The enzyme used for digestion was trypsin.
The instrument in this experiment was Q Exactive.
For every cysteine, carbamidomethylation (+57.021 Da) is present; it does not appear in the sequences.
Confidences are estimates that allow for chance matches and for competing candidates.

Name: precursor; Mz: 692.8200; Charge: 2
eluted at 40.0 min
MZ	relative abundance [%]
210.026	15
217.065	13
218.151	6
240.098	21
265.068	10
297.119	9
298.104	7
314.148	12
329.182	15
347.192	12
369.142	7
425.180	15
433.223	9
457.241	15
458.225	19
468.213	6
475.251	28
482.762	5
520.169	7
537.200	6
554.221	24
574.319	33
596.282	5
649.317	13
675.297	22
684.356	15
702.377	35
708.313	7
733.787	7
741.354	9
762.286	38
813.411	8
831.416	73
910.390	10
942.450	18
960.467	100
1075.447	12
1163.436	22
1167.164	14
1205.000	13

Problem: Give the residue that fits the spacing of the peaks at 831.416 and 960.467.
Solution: That is a gap of 129.051, so it matches glutamate (E) (residue mass 129.043).

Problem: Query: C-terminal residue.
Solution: Lysine [K].

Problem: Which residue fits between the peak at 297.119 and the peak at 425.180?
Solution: Taking the difference yields 128.061, in agreement with glutamine (Q), residue mass 128.059.

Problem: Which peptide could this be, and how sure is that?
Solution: (-17.03)-QQGQEEQVQEAK
Est. probability: 99%

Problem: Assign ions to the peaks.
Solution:
- 960.467: y8
- 831.416: y7
- 702.377: y6
- 574.319: y5
- 475.251: y4
- 554.221: b5
- 240.098: b2
- 458.225: y4-NH3
- 942.450: y8-H2O
- 425.180: b4
- 329.182: y3-H2O
- 457.241: y4-H2O
- 347.192: y3
- 314.148: int. QGQ
- 910.390: b8
- 297.119: b3
- 813.411: y7-H2O
- 218.151: y2
- 537.200: b5-NH3